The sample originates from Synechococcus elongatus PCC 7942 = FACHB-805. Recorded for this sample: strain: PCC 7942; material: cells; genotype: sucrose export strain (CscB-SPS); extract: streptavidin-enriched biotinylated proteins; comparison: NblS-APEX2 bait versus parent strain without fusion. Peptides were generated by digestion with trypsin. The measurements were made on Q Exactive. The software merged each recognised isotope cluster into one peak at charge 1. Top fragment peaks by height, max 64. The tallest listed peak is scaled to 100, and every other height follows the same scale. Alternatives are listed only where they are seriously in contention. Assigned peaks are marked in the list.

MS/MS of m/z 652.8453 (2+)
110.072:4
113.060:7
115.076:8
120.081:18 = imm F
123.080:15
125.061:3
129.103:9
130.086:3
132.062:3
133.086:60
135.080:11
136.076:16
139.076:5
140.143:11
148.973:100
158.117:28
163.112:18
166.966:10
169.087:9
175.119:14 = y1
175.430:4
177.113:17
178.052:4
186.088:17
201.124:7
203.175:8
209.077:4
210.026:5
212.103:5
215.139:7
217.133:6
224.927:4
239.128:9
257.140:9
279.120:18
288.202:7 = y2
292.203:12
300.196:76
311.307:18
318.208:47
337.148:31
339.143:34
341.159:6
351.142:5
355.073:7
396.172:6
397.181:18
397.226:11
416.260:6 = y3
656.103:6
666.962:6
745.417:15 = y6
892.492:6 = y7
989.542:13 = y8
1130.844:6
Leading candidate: SDLPFTLDQLR
Probability: 0.90
Other possibilities: none close
PTMs: none
Elemental formula: C58H93N15O19
Matched intensity: 10%
Backbone bonds with an ion: 6 of 10
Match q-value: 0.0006
Order taken from the database: S1-L3, T6-D8